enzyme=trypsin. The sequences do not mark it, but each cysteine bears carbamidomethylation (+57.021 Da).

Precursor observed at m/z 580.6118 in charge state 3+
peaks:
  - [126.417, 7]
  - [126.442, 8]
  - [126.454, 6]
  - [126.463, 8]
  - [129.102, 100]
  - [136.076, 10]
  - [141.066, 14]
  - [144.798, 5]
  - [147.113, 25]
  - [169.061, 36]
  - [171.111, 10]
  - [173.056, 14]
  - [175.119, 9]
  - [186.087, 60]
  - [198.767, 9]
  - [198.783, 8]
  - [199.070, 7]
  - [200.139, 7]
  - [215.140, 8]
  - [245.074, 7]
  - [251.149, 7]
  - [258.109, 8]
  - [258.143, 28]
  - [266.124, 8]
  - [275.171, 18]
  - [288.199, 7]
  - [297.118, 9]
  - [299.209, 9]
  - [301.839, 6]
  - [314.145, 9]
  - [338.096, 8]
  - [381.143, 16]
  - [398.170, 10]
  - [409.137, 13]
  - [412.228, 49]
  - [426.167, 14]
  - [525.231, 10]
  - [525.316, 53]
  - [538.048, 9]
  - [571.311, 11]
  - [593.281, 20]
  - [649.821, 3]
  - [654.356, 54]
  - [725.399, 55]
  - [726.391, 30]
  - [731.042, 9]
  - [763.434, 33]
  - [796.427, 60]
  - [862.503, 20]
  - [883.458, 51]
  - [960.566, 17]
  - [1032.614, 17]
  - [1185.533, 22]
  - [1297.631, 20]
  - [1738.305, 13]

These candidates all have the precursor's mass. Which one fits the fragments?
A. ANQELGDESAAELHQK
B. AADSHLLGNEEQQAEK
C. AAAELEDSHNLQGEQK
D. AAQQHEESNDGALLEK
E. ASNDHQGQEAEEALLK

A

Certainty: 99%
Peak labels: 129.102 [y1-H2O] | 147.113 [y1] | 169.061 [b2-NH3] | 171.111 [int(LG)] | 173.056 [int(GD)] | 186.087 [b2] | 245.074 [int(DE)] | 251.149 [int(LH)] | 258.109 [int(QE)] | 258.143 [y2-NH3] | 266.124 [int(HQ)] | 275.171 [y2] | 297.118 [b3-NH3] | 314.145 [b3] | 412.228 [y3] | 426.167 [b4-NH3] | 525.316 [y4] | 654.356 [y5] | 725.399 [y6] | 796.427 [y7] | 883.458 [y8] | 1297.631 [y12]